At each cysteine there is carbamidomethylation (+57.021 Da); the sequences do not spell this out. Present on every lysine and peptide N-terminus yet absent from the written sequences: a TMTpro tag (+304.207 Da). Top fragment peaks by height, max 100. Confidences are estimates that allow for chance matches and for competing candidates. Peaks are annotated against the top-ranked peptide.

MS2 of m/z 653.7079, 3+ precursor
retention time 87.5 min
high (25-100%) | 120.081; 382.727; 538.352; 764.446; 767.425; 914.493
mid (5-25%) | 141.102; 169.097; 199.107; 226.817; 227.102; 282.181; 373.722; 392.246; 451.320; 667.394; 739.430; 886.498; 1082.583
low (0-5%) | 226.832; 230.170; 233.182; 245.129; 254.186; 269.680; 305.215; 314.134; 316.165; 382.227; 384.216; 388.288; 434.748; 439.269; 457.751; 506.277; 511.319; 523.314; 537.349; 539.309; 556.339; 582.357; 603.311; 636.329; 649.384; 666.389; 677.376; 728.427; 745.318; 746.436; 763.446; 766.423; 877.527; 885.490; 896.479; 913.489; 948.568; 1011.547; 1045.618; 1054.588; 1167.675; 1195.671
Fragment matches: imm F 120.081; internal PA-CO 141.102; internal PA 169.097; internal PE-CO 199.107; internal PE 227.102; internal FP 245.129; y2^2 269.680; internal PAL 282.181; cleaved tag 305.215; internal PES 314.134; internal FPA 316.165; y4-H2O^2 373.722; y4^2 382.727; b1 392.246; y5^2 439.269; y1 451.320; a2 511.319; y7^2 523.314; y2 538.352; b2 539.309; b3-H2O 636.329; y3-H2O 649.384; y3 667.394; a4 739.430; y4-H2O 746.436; y4 764.446; b4 767.425; y5 877.527; a5 886.498; b5-H2O 896.479; b5 914.493; y6 948.568; b6 1011.547; y7 1045.618; a7 1054.588; b7 1082.583; a8 1167.675; b8 1195.671
Putative peptide: SFDLFPALPESK (99%)
PTMs: only the fixed ones | Formula: C80[13C]14H145N15[15N]4O25 | Theoretical neutral mass: 1958.1010 Da | Precursor error: +0.4 ppm | Explained intensity: 91% | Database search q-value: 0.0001 | Taxon: Bdellovibrio bacteriovorus | Order not fixed by the main ion series: D3-L4

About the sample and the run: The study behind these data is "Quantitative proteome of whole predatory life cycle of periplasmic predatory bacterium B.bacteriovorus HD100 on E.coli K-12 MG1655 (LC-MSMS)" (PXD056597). Source species: Bdellovibrio bacteriovorus HD100. The sample: strain: HD100 and K-12 MG1655; material: cell pellet; genotype: wild type; medium: Ca/HEPES buffer. Protease for the digest: trypsin. Recorded on Orbitrap Fusion Lumos.